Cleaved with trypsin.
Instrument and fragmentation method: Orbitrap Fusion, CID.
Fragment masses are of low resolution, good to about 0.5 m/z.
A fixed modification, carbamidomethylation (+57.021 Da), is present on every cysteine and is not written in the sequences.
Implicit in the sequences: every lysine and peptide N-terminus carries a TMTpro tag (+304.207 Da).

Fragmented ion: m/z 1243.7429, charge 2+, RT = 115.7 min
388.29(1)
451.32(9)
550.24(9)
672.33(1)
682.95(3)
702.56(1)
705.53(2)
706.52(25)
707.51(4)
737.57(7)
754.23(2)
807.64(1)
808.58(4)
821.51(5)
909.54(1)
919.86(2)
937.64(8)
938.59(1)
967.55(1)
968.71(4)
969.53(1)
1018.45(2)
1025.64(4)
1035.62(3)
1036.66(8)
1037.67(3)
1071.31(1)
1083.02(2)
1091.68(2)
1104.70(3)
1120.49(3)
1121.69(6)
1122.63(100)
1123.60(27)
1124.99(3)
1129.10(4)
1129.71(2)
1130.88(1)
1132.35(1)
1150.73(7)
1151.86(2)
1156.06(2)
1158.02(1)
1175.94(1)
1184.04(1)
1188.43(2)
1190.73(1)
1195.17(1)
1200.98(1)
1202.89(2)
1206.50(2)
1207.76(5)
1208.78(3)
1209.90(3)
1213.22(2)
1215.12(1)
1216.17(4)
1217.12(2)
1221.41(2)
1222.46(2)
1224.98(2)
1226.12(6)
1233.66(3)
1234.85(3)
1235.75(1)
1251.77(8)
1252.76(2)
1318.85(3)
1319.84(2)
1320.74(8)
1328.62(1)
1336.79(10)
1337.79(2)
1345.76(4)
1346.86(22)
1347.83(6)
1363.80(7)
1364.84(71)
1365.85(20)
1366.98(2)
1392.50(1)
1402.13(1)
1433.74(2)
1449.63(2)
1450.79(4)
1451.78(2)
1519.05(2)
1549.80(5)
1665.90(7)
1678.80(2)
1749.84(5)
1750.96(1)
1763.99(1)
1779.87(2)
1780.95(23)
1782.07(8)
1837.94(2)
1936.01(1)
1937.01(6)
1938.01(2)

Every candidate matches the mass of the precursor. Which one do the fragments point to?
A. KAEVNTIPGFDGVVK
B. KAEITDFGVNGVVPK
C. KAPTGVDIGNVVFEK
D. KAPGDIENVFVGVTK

Candidate A: KAEVNTIPGFDGVVK. b and y ions that find a matching peak: 28 for A, 10 for B, 7 for C and 11 for D.

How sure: 99%
Identified fragments: 451.32 = y1+; 550.24 = y2+; 706.52 = y4+; 821.51 = y5+; 968.71 = y6+; 1025.64 = y7+; 1122.63 = y8+; 1336.79 = y10+; 1450.79 = y11+; 1549.80 = y12+; 1749.84 = y14+; 737.57 = b1+; 808.58 = b2+; 937.64 = b3+; 1036.66 = b4+; 1150.73 = b5+; 1251.77 = b6+; 1364.84 = b7+; 682.95 = b7++; 1665.90 = b10+; 1780.95 = b11+; 1937.01 = b13+; 1104.70 = y8-H2O+; 1318.85 = y10-H2O+; 1233.66 = b6-H2O+; 1346.86 = b7-H2O+; 707.51 = y4+ M+1; 938.59 = b3+ M+1; 969.53 = y6+ M+1; 1037.67 = b4+ M+1; 1123.60 = y8+ M+1; 1151.86 = b5+ M+1; 1252.76 = b6+ M+1; 1337.79 = y10+ M+1; 1365.85 = b7+ M+1; 1451.78 = y11+ M+1; 1750.96 = y14+ M+1; 1782.07 = b11+ M+1; 1938.01 = b13+ M+1